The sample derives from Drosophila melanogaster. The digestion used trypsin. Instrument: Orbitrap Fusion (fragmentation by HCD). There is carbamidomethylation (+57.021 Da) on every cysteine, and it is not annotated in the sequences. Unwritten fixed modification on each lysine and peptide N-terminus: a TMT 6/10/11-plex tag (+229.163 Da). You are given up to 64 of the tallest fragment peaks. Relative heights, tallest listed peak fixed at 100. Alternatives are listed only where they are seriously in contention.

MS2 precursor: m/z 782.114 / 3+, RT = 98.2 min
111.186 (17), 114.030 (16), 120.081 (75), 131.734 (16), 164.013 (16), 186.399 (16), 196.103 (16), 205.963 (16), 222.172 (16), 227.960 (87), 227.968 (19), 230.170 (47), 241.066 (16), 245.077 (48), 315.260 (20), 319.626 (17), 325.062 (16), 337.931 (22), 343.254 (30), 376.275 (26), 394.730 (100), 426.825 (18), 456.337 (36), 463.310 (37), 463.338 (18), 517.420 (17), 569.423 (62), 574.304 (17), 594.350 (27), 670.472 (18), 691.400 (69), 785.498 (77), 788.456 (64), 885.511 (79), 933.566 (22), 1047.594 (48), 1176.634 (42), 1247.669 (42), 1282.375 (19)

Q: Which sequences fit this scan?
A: LLLTDFDEAIVPPPMSK - 99%

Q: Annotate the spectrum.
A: 120.081 [imm(F)]; 230.170 [intact tag]; 245.077 [internal-DE]; 315.260 [a1]; 343.254 [b1]; 376.275 [y1]; 394.730 [y5(2+)]; 456.337 [b2]; 463.310 [y2]; 569.423 [b3]; 594.350 [y3]; 670.472 [b4]; 691.400 [y4]; 785.498 [b5]; 788.456 [y5]; 885.511 [y6]; 1047.594 [b7]; 1176.634 [b8]; 1247.669 [b9]